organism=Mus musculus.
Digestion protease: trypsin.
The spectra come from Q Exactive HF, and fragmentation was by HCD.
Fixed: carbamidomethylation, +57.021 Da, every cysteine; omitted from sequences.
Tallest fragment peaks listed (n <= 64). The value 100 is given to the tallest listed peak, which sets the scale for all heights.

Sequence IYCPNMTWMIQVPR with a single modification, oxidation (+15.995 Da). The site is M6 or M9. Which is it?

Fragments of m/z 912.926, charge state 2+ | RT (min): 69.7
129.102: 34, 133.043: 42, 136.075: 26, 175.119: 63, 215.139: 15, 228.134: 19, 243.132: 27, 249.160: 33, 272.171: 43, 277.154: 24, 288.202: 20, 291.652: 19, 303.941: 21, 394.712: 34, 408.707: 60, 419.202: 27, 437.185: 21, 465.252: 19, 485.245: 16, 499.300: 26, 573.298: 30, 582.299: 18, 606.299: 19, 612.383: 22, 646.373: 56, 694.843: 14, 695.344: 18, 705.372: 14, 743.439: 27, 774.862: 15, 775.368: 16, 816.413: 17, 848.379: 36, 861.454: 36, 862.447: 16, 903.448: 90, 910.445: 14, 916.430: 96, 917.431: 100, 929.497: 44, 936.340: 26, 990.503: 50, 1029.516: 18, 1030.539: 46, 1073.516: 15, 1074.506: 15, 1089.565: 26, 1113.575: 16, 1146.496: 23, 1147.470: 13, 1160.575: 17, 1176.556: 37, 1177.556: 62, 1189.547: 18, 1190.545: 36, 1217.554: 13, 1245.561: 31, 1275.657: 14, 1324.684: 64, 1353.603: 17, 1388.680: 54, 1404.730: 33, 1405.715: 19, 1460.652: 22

Placement on M6 fits y7(2+) at 465.252, y7 at 929.497 and y8 at 1030.539; placement on M9 does not. The site of modification is M6; the peptide is IYCPNM[Oxidation]TWMIQVPR.

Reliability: fairly high
Marked peaks:
y11-64	1324.684
y1	175.119
y11	1388.680
y8	1030.539
y7	929.497
y2	272.171
immonium C(cam)	133.043
a2	249.160
immonium Y	136.075
y4	499.300
b2	277.154
y5	612.383
b3	437.185
y7(2+)	465.252
y11(2+) isotope	695.344
y12(2+) isotope	775.368
y12(2+)	774.862
y11(2+)	694.843
Apparently also in the isolation window: RQEAPPHIFSISDNAYQFMLTDR [z=3] - b4 485.245, b5 582.299, b7 816.413, y7 910.445, y12 1460.652